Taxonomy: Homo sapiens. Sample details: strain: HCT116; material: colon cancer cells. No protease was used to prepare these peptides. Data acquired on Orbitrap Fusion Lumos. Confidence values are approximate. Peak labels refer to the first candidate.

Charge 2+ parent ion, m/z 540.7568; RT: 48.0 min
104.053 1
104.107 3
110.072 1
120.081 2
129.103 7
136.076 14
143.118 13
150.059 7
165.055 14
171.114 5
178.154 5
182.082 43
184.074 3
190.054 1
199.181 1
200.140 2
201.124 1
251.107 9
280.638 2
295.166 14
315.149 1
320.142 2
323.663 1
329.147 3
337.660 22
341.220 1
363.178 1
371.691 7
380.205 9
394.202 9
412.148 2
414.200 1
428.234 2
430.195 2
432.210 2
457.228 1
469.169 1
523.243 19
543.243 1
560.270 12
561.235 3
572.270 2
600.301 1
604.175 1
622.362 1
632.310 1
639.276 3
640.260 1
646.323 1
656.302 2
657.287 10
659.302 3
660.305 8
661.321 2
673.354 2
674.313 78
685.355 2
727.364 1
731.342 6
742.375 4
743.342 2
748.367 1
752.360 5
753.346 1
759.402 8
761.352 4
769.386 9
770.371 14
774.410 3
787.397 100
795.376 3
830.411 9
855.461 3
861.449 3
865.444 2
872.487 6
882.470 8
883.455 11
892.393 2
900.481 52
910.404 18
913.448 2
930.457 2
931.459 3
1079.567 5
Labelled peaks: 104.05 -> M immonium; 143.12 -> a2; 150.06 -> y1; 171.11 -> b2; 251.11 -> y2; 457.23 -> b9-H2O++; 600.30 -> b6; 731.34 -> b7; 795.38 -> y7; 830.41 -> b8; 892.39 -> y8-H2O; 910.40 -> y8; 913.45 -> b9-H2O; 931.46 -> b9
Possible identities:
* AVDGKEMVTM: 0.90
Modifications: none | Elemental formula: C44H77N11O16S2 | Precursor mass error: -0.1 ppm | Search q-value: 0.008 | Observed mass: 1079.499 Da